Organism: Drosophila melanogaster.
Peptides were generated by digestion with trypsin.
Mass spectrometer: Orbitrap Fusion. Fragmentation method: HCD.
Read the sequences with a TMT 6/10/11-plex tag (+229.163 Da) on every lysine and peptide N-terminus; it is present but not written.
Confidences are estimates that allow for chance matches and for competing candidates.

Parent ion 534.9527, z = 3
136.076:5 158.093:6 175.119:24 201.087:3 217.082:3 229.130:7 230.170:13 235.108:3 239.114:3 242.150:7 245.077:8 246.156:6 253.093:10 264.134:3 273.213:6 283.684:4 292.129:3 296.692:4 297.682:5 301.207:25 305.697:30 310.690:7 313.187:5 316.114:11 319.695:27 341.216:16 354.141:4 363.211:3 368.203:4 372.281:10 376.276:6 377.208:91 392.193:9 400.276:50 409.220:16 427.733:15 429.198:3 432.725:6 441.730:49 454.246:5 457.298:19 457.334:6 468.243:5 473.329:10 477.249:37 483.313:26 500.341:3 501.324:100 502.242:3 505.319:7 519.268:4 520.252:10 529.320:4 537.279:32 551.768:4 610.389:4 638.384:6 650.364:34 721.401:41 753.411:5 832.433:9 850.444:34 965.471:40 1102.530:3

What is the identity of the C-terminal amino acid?
Residue: arginine (R).

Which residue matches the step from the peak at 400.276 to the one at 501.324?
Gap of 101.048 observed, consistent with residue mass 101.048 for threonine (T).

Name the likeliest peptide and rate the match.
AVTHDEALQYAR
Estimated confidence: almost certain, 99%

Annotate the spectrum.
immonium Y 136.076
y1-NH3 158.093
y1 175.119
EA internal 201.087
DE-CO internal 217.082
y2-NH3 229.130
cleaved tag 230.170
YA internal 235.108
TH internal 239.114
LQ internal 242.150
DE internal 245.077
y2 246.156
HD internal 253.093
QY-CO internal 264.134
a1 273.213
QY internal 292.129
b1 301.207
b4-H2O++ 310.690
ALQ internal 313.187
DEA internal 316.114
b4++ 319.695
THD internal 354.141
b5-H2O++ 368.203
a2 372.281
b5++ 377.208
y3-NH3 392.193
b2 400.276
y3 409.220
DEAL internal 429.198
b6-H2O++ 432.725
b6++ 441.730
b7-H2O++ 468.243
a3 473.329
b7++ 477.249
b3-H2O 483.313
b3 501.324
y4-H2O 519.268
y4-NH3 520.252
y4 537.279
y9++ 551.768
a4 610.389
b4 638.384
y5 650.364
y6 721.401
b5 753.411
y7-H2O 832.433
y7 850.444
y8 965.471
y9 1102.530

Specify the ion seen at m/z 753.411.
The annotation at m/z 753.411 is b5, which stands for the first 5 residues (AVTHD), charge 1+.